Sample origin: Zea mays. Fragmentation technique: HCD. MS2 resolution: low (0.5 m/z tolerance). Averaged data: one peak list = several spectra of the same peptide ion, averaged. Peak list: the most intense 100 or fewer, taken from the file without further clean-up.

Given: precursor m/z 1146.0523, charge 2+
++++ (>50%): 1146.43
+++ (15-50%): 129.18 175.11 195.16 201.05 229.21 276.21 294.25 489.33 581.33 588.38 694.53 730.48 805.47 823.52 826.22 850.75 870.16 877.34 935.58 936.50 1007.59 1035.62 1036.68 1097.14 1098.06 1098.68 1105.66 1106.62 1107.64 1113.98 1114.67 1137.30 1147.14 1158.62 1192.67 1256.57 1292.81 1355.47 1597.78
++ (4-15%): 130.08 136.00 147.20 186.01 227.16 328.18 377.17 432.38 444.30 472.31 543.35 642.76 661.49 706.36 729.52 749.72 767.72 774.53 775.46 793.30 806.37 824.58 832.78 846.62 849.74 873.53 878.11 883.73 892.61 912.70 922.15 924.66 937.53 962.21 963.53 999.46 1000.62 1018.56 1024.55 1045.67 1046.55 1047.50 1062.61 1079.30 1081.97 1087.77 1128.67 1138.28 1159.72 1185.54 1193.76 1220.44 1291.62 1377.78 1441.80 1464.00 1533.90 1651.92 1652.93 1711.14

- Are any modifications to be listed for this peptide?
  Yes, report oxidation on M19.

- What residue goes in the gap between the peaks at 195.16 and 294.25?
  Between the peaks lies a gap of 99.09, matching valine (V), for which the residue mass is 99.07.

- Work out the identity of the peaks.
  175.11 (y1 +R); 999.46 (y8); 1114.67 (y9 +D); 1185.54 (y10 +A); 1256.57 (y11 +A); 1355.47 (y12 +V); 1597.78 (y14 +EL); 1711.14 (y15 +I); 195.16 (b2 +HG); 294.25 (b3 +V); 581.33 (b6 +TAD); 694.53 (b7 +I); 823.52 (b8 +E); 1035.62 (b10 +LV); 1106.62 (b11 +A); 1292.81 (b13 +AD); 276.21 (b3-18); 377.17 (b4-18); 805.47 (b8-18); 1651.92 (b16-17); 1137.30 (precursor-18(2+)); 136.00 (imm. Y); 806.37 (b8-18 M+1); 824.58 (b8 M+1); 1036.68 (b10 M+1); 1652.93 (b16-17 M+1)

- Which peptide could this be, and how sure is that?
  HGVTADIELVAADYVNTAM(+15.99)ER
Probability: 0.99

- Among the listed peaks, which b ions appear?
  b2, b3, b6, b7, b8, b10, b11 and b13.

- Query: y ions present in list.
  y1, y8, y9, y10, y11, y12, y14 and y15.

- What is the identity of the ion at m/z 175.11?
  Assignment for m/z 175.11: y1, i.e. the last residue (R), charge 1+.